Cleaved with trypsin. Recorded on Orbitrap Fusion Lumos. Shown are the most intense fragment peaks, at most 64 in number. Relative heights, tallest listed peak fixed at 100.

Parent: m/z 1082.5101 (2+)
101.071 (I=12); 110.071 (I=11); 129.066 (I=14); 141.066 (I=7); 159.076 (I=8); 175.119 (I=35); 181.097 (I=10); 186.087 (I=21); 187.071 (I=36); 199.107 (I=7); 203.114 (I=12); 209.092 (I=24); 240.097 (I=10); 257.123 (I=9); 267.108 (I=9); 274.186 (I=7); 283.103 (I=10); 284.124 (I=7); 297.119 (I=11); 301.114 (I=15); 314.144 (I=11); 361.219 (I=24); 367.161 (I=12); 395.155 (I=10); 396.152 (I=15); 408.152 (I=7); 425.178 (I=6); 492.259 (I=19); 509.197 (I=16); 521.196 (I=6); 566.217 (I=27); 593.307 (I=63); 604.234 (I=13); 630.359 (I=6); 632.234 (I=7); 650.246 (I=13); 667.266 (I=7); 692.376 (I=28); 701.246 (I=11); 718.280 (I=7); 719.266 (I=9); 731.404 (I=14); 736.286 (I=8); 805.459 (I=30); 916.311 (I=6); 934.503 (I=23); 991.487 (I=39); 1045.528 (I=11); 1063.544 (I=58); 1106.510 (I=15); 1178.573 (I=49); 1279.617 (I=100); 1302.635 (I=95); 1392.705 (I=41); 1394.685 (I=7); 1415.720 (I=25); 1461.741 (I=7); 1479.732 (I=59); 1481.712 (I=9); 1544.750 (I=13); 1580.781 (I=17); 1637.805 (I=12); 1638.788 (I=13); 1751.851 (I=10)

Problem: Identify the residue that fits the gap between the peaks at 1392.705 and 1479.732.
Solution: The match is serine (S): gap 87.027, residue mass 87.032.

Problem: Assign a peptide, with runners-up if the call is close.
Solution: EPGENGTSLTDEELVTMSVR (99%)

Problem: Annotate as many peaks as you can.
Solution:
141.066  int. GT-H2O
159.076  int. GT
175.119  y1
187.071  int. GE
199.107  a2
209.092  b2-H2O
274.186  y2
283.103  int. GEN-H2O
284.124  b3
301.114  int. GEN
361.219  y3
395.155  b4-H2O
492.259  y4
509.197  b5-H2O
566.217  b6-H2O
593.307  y5
667.266  b7-H2O
692.376  y6
805.459  y7
934.503  y8
1045.528  y9-H2O
1063.544  y9
1178.573  y10
1279.617  y11
1392.705  y12
1479.732  y13
1580.781  y14
1637.805  y15
1751.851  y16

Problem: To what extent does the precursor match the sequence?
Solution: The error is +2.5 ppm relative to the theoretical m/z of 1082.5073.